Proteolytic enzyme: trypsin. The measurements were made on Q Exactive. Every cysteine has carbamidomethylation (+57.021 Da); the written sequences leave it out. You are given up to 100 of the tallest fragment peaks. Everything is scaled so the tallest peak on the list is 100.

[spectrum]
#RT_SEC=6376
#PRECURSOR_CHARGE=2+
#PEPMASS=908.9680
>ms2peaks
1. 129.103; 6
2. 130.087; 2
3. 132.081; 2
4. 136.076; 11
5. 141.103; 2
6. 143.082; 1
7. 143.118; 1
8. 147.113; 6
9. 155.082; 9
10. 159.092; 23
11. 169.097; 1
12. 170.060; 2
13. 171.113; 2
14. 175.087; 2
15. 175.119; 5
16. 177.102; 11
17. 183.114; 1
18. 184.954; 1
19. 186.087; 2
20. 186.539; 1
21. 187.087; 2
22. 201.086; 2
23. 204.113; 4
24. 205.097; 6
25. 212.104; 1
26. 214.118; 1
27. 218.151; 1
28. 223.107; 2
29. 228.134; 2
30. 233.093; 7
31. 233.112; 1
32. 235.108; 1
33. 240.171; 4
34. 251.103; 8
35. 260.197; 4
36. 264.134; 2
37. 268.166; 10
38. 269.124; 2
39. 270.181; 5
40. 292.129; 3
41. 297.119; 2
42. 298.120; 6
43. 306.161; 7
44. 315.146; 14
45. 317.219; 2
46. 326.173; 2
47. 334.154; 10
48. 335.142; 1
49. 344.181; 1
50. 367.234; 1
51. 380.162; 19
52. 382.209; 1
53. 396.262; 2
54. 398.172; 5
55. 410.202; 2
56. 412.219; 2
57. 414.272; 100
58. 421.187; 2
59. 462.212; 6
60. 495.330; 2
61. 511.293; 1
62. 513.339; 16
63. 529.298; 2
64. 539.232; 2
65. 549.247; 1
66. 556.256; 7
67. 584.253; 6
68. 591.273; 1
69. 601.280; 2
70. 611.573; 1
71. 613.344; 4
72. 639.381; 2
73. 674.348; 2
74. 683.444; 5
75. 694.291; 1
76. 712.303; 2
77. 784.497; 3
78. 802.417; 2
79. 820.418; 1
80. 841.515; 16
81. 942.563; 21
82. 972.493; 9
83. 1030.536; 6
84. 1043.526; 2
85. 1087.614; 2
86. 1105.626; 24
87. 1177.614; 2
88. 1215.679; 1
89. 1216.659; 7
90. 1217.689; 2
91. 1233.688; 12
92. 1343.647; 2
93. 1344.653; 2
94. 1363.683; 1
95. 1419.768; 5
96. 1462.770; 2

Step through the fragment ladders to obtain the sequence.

The neutral mass is 1815.921 Da for the 2+ precursor at m/z 908.9680.

y series, C-terminal residue first, counted from water plus a proton (19.018):
y1 147.113: +128.095 = K
y2 260.197: +113.084 = L/I
y3 317.219: +57.022 = G
y4 414.272: +97.053 = P
y5 513.339: +99.067 = V
y7 683.444: +170.105 = a mass that would fit A + V, or G + L/I
y8 784.497: +101.053 = T
y9 841.515: +57.018 = G
y10 942.563: +101.048 = T
y11 1105.626: +163.063 = Y
y12 1233.688: +128.062 = Q
y13 1419.768: +186.080 = W
Intact peptide (MH+) less the final y ion: 397.16 = a stretch that the mass alone does not identify

The b series is read from the N-terminus and starts from a proton (1.007):
b2 251.103: +250.096 = a mass that would fit S + Y
b3 398.172: +147.069 = F
b4 584.253: +186.081 = W
b5 712.303: +128.050 = Q

The steps fix [250.096]FWQYTGT[170.105]VPGLK, where a mass stands for residues that they leave open. L is written for L/I.

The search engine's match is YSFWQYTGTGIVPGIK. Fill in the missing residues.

250.096 = YS (calculated 250.095)
170.105 = GI (calculated 170.106)
Total: 1815.920 Da calculated, 1815.921 Da from the precursor.

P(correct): 0.99
Peak assignments: 129.103 is y1-H2O; 130.087 is y1-NH3; 136.076 is immonium Y; 143.118 is internal-GI-CO; 147.113 is y1; 155.082 is internal-PG; 159.092 is immonium W; 171.113 is internal-GI; 223.107 is a2; 233.093 is b2-H2O; 235.108 is internal-SF; 251.103 is b2; 260.197 is y2; 264.134 is internal-QY-CO; 268.166 is internal-PGI; 270.181 is internal-GIV; 292.129 is internal-QY; 306.161 is internal-FW-CO; 315.146 is internal-WQ; 317.219 is y3; 334.154 is internal-FW; 367.234 is internal-GIVP; 380.162 is b3-H2O; 396.262 is y4-H2O; 398.172 is b3; 414.272 is y4; 421.187 is internal-SFW; 462.212 is internal-FWQ; 513.339 is y5; 549.247 is internal-SFWQ; 556.256 is a4; 584.253 is b4; 683.444 is y7; 712.303 is b5; 784.497 is y8; 841.515 is y9; 942.563 is y10; 1087.614 is y11-H2O; 1105.626 is y11; 1215.679 is y12-H2O; 1216.659 is y12-NH3; 1233.688 is y12; 1419.768 is y13